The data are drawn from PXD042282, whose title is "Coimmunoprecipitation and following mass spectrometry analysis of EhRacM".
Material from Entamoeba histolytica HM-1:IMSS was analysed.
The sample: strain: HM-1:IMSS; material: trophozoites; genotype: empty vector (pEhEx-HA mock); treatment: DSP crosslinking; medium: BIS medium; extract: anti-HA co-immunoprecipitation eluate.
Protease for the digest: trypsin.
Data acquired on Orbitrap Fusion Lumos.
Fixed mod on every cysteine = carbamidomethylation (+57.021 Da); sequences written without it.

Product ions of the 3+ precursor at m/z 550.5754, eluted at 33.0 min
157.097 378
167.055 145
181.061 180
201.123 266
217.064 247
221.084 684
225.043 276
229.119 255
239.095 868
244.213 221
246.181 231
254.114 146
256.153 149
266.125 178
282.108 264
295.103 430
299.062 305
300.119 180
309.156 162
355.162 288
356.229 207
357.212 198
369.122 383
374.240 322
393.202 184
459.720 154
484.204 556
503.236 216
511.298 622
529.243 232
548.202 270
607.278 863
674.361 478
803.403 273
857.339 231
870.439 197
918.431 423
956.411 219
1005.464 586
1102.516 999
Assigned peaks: 246.181: y2 +VK | 374.240: y3 +Q | 511.298: y4 +H | 256.153: y4(2+) | 674.361: y5 +Y | 803.403: y6 +E | 918.431: y7 +D | 459.720: y7(2+) | 1005.464: y8 +S | 503.236: y8(2+) | 1102.516: y9 +P | 548.202: b5 | 356.229: y3-18 | 357.212: y3-17 | 393.202: y6-18(2+) | 607.278: y10-18(2+) | 355.162: b4-64 | 484.204: b5-64 | 529.243: p-64(3+) | 157.097: int. GV | 201.123: int. VE-28 | 229.119: int. VE | 266.125: int. HQ | 282.108: int. PSD-18 | 300.119: int. PSD
Proposed peptides:
* M[Oxidation]N[Deamidated]GVEPSDEYHQVK	good
Elemental formula: C69H104N18O27S
Calculated monoisotopic mass: 1648.7039 Da
Intensity explained: 65%
Bond coverage: 8 of 13
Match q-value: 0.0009
From protein: Calponin homology domain protein, putative (EHI_199000, C4LWU6)
Residues: 276-289
Taxon: Entamoeba histolytica
Stretches of unproven order: M1-E5, V13-K14